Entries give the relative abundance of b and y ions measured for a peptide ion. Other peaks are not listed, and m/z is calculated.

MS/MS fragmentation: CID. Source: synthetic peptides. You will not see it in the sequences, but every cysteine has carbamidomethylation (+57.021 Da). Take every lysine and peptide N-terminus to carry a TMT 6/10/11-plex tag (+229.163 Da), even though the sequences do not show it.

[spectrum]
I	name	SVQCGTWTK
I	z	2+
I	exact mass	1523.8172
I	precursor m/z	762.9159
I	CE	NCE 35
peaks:
317.202: 232 = b1
376.276: 1000 = y1
382.729: 32 = y4^2
411.240: 11 = y5^2
416.271: 232 = b2
477.323: 295 = y2
491.255: 74 = y6^2
544.329: 389 = b3
555.284: 63 = y7^2
604.818: 168 = y8^2
663.403: 537 = y3
704.360: 495 = b4
821.472: 379 = y5
862.429: 232 = b6
981.503: 442 = y6
1048.508: 168 = b7
1109.561: 274 = y7
1149.556: 442 = b8
1208.630: 211 = y8

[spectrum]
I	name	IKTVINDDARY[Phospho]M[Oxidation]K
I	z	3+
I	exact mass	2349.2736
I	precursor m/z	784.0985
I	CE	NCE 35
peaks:
343.254: 50 = b1
350.760: 20 = b2^2
376.276: 170 = y1
401.284: 30 = b3^2
450.818: 70 = b4^2
461.725: 30 = y4^2
497.243: 1000 = y5^2
507.360: 50 = b5^2
523.311: 460 = y2
554.757: 670 = y6^2
564.381: 80 = b6^2
612.270: 50 = y7^2
621.895: 210 = b7^2
669.292: 120 = y8^2
679.408: 320 = b8^2
700.512: 100 = b2
714.927: 120 = b9^2
725.834: 170 = y9^2
766.341: 310 = y3
775.368: 220 = y10^2
792.977: 70 = b10^2
801.560: 60 = b3
825.892: 70 = y11^2
900.628: 360 = b4
914.492: 80 = b11^2
922.442: 10 = y4
988.010: 50 = b12^2
993.479: 170 = y5
1004.521: 80 = y12^2
1013.712: 110 = b5
1108.506: 80 = y6
1127.755: 70 = b6
1223.533: 30 = y7
1242.782: 540 = b7
1337.576: 40 = y8
1357.809: 980 = b8
1428.846: 20 = b9

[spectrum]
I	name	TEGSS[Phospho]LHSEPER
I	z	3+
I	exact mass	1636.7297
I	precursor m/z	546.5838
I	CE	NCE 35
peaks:
175.119: 350 = y1
201.111: 20 = y3^2
304.162: 520 = y2
309.148: 20 = y5^2
331.218: 50 = b1
377.678: 320 = y6^2
401.214: 1000 = y3
434.220: 360 = y7^2
460.260: 220 = b2
511.231: 420 = b7^2
517.282: 280 = b3
530.257: 480 = y4
561.235: 170 = y9^2
604.314: 60 = b4
617.289: 590 = y5
619.269: 250 = b9^2
654.267: 40 = y11^2
732.316: 750 = b11^2
754.348: 100 = y6
771.312: 30 = b5
867.432: 20 = y7
884.396: 20 = b6
1021.455: 20 = b7

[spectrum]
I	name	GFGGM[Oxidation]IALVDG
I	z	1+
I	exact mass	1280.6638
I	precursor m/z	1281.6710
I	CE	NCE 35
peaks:
434.260: 20 = b2
491.282: 30 = b3
548.303: 80 = b4
695.338: 100 = b5
808.422: 160 = b6
848.418: 10 = y9
879.460: 290 = b7
992.544: 500 = b8
995.487: 20 = y10
1091.612: 700 = b9
1206.639: 1000 = b10

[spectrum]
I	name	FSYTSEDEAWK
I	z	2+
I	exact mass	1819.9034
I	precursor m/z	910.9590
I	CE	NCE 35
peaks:
376.276: 280 = y1
377.239: 210 = b1
464.271: 210 = b2
562.355: 350 = y2
597.796: 10 = y8^2
627.334: 190 = b3
633.392: 400 = y3
728.382: 220 = b4
762.435: 890 = y4
815.414: 110 = b5
877.462: 310 = y5
944.456: 210 = b6
1006.504: 120 = y6
1059.483: 1000 = b7
1093.536: 290 = y7
1188.526: 380 = b8
1194.584: 330 = y8
1259.563: 360 = b9
1357.647: 180 = y9
1444.679: 330 = y10
1445.642: 310 = b10

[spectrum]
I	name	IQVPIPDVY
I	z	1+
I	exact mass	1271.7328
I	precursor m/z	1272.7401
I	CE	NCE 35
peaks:
471.313: 490 = b2
493.229: 120 = y4
570.381: 950 = b3
667.434: 150 = b4
703.366: 160 = y6
780.518: 1000 = b5
802.435: 40 = y7
930.493: 30 = y8
992.598: 920 = b7
1091.666: 550 = b8

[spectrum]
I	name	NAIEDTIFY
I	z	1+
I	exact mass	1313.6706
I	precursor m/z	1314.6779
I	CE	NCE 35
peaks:
415.250: 60 = b2
528.334: 120 = b3
657.377: 150 = b4
658.308: 30 = y5
772.404: 680 = b5
787.351: 20 = y6
873.452: 540 = b6
986.536: 890 = b7
1133.604: 1000 = b8